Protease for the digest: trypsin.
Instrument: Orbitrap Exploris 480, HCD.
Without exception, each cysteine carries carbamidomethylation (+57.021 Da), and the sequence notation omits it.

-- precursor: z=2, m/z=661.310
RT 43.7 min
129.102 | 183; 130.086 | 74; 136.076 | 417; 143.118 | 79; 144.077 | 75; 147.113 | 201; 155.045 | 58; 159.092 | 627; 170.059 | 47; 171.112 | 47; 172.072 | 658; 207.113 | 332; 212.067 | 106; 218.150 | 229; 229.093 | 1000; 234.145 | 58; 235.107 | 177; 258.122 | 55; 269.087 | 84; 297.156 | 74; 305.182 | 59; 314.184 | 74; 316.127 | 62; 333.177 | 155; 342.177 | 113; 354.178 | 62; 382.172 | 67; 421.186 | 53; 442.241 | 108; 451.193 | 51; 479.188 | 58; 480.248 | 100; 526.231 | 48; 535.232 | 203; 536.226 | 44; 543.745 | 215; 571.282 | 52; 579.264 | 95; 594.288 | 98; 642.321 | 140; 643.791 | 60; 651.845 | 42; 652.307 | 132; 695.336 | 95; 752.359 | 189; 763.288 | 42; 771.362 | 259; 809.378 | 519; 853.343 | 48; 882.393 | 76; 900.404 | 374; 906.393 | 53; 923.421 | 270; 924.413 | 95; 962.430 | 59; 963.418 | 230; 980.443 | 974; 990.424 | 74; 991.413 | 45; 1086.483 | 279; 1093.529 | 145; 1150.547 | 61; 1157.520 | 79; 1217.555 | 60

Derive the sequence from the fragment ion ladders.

Precursor m/z 661.310, charge 2+, neutral mass 1320.605 Da.

The y ladder begins at 19.018 (water plus a proton) and is read from the C-terminus:
y1 147.113: +128.095 = K
y2 218.150: +71.037 = A
y3 333.177: +115.027 = D
y4 480.248: +147.071 = F
y5 594.288: +114.040 = N
y6 695.336: +101.048 = T
y7 752.359: +57.023 = G
y8 809.378: +57.019 = G
y9 923.421: +114.043 = N
y10 980.443: +57.022 = G
y11 1093.529: +113.086 = L/I
y12 1150.547: +57.018 = G
From the final y ion to the whole peptide (MH+): 171.07 = possibly G + N

b series, N-terminal residue first, counted from a proton (1.007):
b2 172.072: +171.065 = possibly G + N
b3 229.093: +57.021 = G
b4 342.177: +113.084 = L/I

Partial sequence: [171.065]GLGNGGTNFDAK. I and L are not distinguished.

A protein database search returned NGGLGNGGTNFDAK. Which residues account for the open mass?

171.065 = NG (calculated 171.064)
The whole peptide comes to 1320.606 Da, against 1320.605 measured.

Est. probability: 0.99
Fragment matches: 129.102 is y1-H2O, 130.086 is y1-NH3, 143.118 is internal-GL-CO, 144.077 is a2, 147.113 is y1, 155.045 is b2-NH3, 171.112 is internal-GL, 172.072 is b2, 212.067 is b3-NH3, 218.150 is y2, 229.093 is b3, 314.184 is a4, 333.177 is y3, 342.177 is b4, 382.172 is b5-NH3, 480.248 is y4, 594.288 is y5, 652.307 is precursor-H2O²⁺, 695.336 is y6, 752.359 is y7, 809.378 is y8, 906.393 is y9-NH3, 923.421 is y9, 962.430 is y10-H2O, 963.418 is y10-NH3, 980.443 is y10, 1093.529 is y11, 1150.547 is y12
Another precursor seems to contribute: YAWEEAEHASK, 2+, precursor 660.80. Ions: 234.145 is y2, 235.107 is b2, 305.182 is y3, 421.186 is b3, 442.241 is y4, 571.282 is y5, 642.321 is y6, 771.362 is y7, 900.404 is y8, 1086.483 is y9, 1157.520 is y10